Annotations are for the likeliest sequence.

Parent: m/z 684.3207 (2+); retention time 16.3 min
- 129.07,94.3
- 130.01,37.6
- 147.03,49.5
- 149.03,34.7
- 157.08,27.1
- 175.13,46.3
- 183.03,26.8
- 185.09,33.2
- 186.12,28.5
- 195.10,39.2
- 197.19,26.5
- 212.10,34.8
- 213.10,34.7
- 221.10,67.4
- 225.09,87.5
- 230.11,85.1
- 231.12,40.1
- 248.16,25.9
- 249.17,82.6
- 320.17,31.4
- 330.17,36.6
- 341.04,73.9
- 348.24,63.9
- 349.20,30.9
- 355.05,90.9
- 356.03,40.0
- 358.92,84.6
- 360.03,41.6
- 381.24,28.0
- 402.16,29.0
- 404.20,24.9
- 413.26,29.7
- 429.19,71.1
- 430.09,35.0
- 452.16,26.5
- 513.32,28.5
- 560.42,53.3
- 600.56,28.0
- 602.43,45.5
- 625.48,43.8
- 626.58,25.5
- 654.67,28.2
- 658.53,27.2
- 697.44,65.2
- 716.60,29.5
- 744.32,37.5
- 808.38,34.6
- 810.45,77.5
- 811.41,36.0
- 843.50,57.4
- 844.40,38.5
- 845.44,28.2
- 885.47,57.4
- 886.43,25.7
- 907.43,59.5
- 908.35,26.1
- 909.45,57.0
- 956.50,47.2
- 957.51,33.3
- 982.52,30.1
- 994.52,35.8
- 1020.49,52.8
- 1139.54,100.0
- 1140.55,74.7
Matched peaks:
y1 +R	175.13
y4 +GGD	404.20
y7 +QEM(ox)	808.38
y8 +V	907.43
y9 +I	1020.49
b2 +M(ox)T	249.17
b3 +V	348.24
y1-H2O	157.08
a2	221.10
a3	320.17
b5 or y10^2+	560.42
y8 13C	908.35
Call: M(ox)TVIVQEM(ox)GGDR
Match confidence: 99%
Modified residues: oxidation on M1 and oxidation on M8
Molecular formula: C54H94N16O21S2
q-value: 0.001
Order taken from the database: M1-T2, Q6-M8, G9-D11

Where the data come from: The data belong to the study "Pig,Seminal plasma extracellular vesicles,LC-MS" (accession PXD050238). Species: Sus scrofa domesticus. Recorded for this sample: strain: Yorkshire; material: seminal plasma extracellular vesicles; extract: ultracentrifugation-isolated vesicles, urea lysis, FASP trypsin digest. Proteins were cut into peptides with trypsin. Spectra were acquired by HCD fragmentation; the instrument was Orbitrap Fusion. Fragment tolerance: 0.5 m/z.